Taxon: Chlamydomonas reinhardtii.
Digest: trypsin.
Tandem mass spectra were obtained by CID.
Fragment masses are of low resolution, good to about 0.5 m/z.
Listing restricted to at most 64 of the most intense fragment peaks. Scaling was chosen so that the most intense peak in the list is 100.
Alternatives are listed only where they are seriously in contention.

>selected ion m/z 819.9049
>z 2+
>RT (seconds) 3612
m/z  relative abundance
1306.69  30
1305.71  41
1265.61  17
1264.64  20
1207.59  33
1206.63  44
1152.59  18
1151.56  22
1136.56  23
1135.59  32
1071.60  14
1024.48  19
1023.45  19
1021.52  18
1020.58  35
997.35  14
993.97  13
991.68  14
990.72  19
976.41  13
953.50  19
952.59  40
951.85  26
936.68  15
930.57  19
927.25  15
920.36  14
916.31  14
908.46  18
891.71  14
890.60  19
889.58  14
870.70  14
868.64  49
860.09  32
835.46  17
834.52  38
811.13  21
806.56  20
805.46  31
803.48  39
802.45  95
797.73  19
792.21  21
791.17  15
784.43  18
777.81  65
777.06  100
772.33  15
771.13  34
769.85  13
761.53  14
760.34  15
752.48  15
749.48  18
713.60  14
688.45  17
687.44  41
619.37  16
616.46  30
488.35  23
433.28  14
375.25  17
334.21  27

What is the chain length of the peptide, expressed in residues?
Peptide length = 13 residues.

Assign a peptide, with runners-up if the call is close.
#1 FWVADWFAQLNNK (very high, 99%)

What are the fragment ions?
334.21 (b2) | 375.25 (y3) | 433.28 (b3) | 488.35 (y4) | 616.46 (y5) | 619.37 (b5) | 687.44 (y6) | 688.45 (y6 13C) | 805.46 (b6) | 806.56 (b6 13C) | 811.13 (p-H2O^2) | 834.52 (y7) | 835.46 (y7 13C) | 952.59 (b7) | 953.50 (b7 13C) | 1020.58 (y8) | 1021.52 (y8 13C) | 1023.45 (b8) | 1135.59 (y9) | 1136.56 (y9 13C) | 1151.56 (b9) | 1152.59 (b9 13C) | 1206.63 (y10) | 1207.59 (y10 13C) | 1264.64 (b10) | 1265.61 (b10 13C) | 1305.71 (y11) | 1306.69 (y11 13C)